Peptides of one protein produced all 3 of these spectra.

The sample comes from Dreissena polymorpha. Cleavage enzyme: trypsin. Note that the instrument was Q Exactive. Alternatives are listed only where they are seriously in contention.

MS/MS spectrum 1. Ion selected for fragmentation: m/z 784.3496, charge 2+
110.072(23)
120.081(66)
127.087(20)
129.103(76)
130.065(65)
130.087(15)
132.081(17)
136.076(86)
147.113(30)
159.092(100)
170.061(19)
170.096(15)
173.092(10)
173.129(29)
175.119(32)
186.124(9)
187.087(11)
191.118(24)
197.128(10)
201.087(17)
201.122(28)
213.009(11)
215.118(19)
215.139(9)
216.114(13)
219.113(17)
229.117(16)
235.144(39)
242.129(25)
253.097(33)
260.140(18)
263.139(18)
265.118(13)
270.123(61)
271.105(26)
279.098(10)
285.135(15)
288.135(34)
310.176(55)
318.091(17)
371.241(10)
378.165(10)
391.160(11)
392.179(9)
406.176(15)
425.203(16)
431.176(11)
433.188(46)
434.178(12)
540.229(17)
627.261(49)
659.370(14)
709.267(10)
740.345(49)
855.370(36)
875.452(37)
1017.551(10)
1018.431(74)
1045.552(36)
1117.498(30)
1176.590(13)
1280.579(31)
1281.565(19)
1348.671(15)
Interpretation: WTYVYDISDDYK (0.99)
Fragment assignments:
159.092	immonium W
136.076	immonium Y
129.103	y1-H2O
1018.431	y8
270.123	b2-H2O
310.176	y2
627.261	y5
740.345	y6
433.188	b3-H2O
235.144	internal-YV-CO
855.370	y7
288.135	b2
1280.579	y10
1117.498	y9
147.113	y1
173.129	internal-IS-CO
201.122	internal-IS
263.139	internal-YV
260.140	a2
540.229	y4
318.091	internal-SDD
425.203	y3
229.117	internal-DI
130.087	y1-NH3
265.118	internal-TY
431.176	internal-DISD
378.165	internal-VYD
279.098	internal-YD
392.179	internal-YDI

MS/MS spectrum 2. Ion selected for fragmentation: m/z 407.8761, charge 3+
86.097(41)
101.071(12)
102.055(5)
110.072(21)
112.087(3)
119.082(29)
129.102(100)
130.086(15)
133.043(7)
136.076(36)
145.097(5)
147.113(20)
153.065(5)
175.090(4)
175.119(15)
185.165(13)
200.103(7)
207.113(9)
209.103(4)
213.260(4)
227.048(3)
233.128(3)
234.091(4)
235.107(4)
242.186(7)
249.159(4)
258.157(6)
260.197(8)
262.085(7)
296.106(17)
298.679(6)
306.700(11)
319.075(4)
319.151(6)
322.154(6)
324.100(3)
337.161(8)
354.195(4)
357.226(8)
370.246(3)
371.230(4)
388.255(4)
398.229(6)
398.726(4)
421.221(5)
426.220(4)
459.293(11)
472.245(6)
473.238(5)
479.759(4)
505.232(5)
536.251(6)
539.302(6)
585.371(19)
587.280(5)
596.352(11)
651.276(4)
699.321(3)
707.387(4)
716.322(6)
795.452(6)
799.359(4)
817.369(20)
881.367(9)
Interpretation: VIKTEDDVM(+15.99)R (0.99)
Fragment assignments:
86.097	immonium L/I
817.369	y7-CH4SO
175.119	y1
185.165	a2
881.367	y7
337.161	y8+++
357.226	y3-CH4SO
536.251	y4
322.154	y2
258.157	y2-CH4SO
716.322	y6-CH4SO
421.221	y3
153.065	y2-NH3++
587.280	y5-CH4SO
473.238	y8-CH4SO++
505.232	y8++
102.055	immonium E
651.276	y5
112.087	immonium R-NH3
Looks chimeric with: TC(+57.02)YAQHAQIK, 3+, precursor 407.20. Ions: y1 147.113, y2 260.197, b2 262.085, y3 388.255, y4 459.293, y5 596.352, y7 795.452

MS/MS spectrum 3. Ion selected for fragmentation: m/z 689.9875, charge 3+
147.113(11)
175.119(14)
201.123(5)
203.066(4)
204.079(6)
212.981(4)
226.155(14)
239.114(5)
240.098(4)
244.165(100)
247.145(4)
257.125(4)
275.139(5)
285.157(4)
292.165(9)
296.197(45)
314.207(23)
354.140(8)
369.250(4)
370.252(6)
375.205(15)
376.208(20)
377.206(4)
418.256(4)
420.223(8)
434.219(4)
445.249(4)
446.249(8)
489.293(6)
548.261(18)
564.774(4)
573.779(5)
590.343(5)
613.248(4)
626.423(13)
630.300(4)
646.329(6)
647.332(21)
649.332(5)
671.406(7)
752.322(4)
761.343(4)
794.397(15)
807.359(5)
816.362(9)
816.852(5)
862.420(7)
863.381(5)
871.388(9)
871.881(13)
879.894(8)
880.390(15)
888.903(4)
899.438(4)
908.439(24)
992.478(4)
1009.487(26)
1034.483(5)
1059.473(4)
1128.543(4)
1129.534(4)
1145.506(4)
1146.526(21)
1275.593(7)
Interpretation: YKQQNMEHTNFVNC(+57.02)VR (0.99)
Fragment assignments:
1009.487	y8
908.439	y7
647.332	y5
548.261	y4
880.390	y14-NH3++
794.397	y6
175.119	y1
816.362	y13-NH3++
292.165	b2
420.223	b3
879.894	y14-H2O++
1275.593	y10
275.139	b2-NH3
573.779	y9++
1034.483	p++
1059.473	b8
1129.534	y9-NH3
630.300	y5-NH3
1128.543	y9-H2O
564.774	y9-H2O++
434.219	y3
888.903	y14++
992.478	y8-NH3
752.322	y12-NH3++

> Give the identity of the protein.
Actin-interacting protein 1 (DPMN_067176, A0A9D4BL51).

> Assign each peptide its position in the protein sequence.
YKQQNMEHTNFVNCVR (182-197), VIKTEDDVMR (482-491), WTYVYDISDDYK (510-521).

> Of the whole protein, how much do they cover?
Of the 607 residues in the protein, the peptides cover 38, or 6%.